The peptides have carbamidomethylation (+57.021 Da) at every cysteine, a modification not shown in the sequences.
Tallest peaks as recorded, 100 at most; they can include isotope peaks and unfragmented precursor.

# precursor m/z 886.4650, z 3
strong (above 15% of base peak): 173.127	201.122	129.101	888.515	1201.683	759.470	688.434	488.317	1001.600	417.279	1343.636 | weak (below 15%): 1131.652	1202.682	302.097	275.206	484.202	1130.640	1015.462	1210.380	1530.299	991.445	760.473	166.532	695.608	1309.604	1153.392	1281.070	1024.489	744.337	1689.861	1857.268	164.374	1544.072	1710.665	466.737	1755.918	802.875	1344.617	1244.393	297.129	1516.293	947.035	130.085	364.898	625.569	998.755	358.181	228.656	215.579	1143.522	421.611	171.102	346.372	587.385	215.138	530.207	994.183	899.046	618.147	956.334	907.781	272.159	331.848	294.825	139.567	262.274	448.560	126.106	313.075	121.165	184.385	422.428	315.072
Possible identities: {"SLEGDLEDLKDQIAQ(deam)LEASLAAAKK": "99%"}
Mods: deamidation on Q15
Formula: C114H193N29O43
Calculated mass: 2656.3807 Da
Precursor mass error: -2.8 ppm
Explained intensity: 53%
Bond coverage: 12 of 24
Source protein: Lamin-B1 (LMNB1, P20700)
Protein's organism: Homo sapiens
What each peak is: [(129.101, "y1-H2O"), (130.085, "y1-NH3"), (173.127, "a2"), (201.122, "b2"), (272.159, "internal-ASL"), (275.206, "y2"), (302.097, "internal-EGD"), (417.279, "y4"), (484.202, "b5-H2O"), (488.317, "y5"), (688.434, "y7"), (744.337, "b7"), (759.470, "y8"), (760.473, "y8 iso1"), (888.515, "y9"), (1001.600, "y10"), (1130.640, "y11"), (1131.652, "y11 iso1"), (1201.683, "y12"), (1202.682, "y12 iso1"), (1343.636, "b12")]

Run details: In terms of species, the sample is from Homo sapiens. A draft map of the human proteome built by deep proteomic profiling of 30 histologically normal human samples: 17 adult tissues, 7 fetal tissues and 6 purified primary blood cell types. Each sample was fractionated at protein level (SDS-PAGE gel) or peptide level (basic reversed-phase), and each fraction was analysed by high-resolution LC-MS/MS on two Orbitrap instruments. Sample conditions: clinical group: histologically normal; time: fetal; material: heart; extract: basic reversed-phase peptide fractionation; method: basic reversed-phase fractionation, LTQ Orbitrap Elite; fraction: 08. The proteins were cleaved with trypsin. Ion dissociation was performed by HCD.